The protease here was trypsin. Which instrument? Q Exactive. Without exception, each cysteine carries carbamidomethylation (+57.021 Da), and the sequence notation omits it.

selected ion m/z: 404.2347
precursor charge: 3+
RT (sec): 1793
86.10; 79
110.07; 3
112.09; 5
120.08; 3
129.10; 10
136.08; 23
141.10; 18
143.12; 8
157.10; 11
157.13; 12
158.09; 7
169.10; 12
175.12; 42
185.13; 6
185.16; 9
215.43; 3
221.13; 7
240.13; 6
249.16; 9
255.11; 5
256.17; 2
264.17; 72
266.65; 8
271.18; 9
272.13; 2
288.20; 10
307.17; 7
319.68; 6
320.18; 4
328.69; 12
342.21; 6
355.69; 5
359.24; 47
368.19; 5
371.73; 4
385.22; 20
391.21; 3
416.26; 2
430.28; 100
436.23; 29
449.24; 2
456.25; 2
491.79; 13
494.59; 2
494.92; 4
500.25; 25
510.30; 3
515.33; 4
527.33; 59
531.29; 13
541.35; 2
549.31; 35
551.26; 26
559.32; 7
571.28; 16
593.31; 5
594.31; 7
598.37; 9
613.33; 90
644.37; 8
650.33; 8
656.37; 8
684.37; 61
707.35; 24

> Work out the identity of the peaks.
mz,ion
175.12,y1
288.20,y2
359.24,y3
430.28,y4
527.33,y5
264.17,y5++
598.37,y6
491.79,y9++
549.31,y10++
385.22,b3
613.33,b5
307.17,b5++
684.37,b6
391.21,b7++
158.09,y1-NH3
271.18,y2-NH3
342.21,y3-NH3
510.30,y5-NH3
368.19,b3-NH3
656.37,a6
141.10,AP-CO internal
157.13,AI-CO internal
169.10,AP internal
185.13,AI internal
240.13,APA internal
256.17,AAI internal
272.13,DR internal
456.25,RLDA internal
500.25,DRLD internal
86.10,imm(L/I)
112.09,imm(R-NH3)

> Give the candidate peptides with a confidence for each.
IDRLDAPAAIR
Probability: 99%
Alternatives: nothing close

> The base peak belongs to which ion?
At m/z 430.28 the ion is y4, which denotes the last 4 residues (AAIR), charge 1+.